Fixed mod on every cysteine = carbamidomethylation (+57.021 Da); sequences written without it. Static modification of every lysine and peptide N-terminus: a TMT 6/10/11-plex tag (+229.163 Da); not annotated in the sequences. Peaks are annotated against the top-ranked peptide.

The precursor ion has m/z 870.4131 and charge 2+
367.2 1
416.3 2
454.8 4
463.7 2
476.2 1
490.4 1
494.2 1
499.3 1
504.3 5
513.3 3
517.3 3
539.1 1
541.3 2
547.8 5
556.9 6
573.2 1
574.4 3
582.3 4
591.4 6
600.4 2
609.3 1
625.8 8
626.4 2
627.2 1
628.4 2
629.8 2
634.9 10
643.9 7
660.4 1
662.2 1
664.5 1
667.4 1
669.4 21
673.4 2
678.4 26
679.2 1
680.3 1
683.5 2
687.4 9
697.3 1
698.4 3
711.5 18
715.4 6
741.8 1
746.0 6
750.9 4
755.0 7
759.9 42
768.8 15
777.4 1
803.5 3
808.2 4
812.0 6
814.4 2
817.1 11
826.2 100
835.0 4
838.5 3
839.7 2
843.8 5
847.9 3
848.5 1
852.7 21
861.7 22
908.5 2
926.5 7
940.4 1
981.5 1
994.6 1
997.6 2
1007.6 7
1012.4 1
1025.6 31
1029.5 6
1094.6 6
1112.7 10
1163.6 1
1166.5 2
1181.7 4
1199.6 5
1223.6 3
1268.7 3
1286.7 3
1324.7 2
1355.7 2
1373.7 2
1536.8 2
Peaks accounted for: {"y5": 541.3, "y6 +S": 628.4, "y7 +S": 715.4, "y8 +V": 814.4, "y11 +GGT": 1029.5, "y13 +GH": 1223.6, "y14 +T": 1324.7, "b1 +W": 416.3, "b2 +T": 517.3, "b3 +G": 574.4, "b4 +H": 711.5, "b7 +GGT": 926.5, "b8 +V": 1025.6, "b9 +S": 1112.7, "b10 +S": 1199.6, "b11 +S": 1286.7, "b12 +S": 1373.7, "b12^2": 687.4, "b14^2 +YN": 826.2, "y7-17": 698.4, "b7-18": 908.5, "b8-18": 1007.6, "b9-18": 1094.6, "b10-18": 1181.7, "b11-18": 1268.7, "b11-18^2": 634.9, "b13-18^2": 759.9, "b14-18^2": 817.1, "a4": 683.5, "a8": 997.6, "precursor-18^2": 861.7}
ID: WTGHGGTVSSSSYNA
Confidence: 0.99
Modifications: only the fixed ones; Calculated monoisotopic mass: 1738.8114 Da; Precursor mass error: +0.2 ppm; Intensity explained: 60%; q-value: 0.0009; Protein's organism: Homo sapiens; Measured neutral mass: 1738.812 Da

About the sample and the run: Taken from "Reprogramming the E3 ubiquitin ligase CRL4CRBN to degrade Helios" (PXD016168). The sample material stems from Homo sapiens. Sample details: run type: fraction series; strain: Jurkat; material: cells; health: T-cell acute lymphoblastic leukemia cell line; time: 4 hours; tmt channels: vehicle (DMSO) x3, ALV1 1 µM, ALV2 1 µM; fraction: 22. Protease for the digest: trypsin. Tandem mass spectra were obtained on Orbitrap Fusion Lumos by means of CID fragmentation. Fragment tolerance: 0.5 m/z.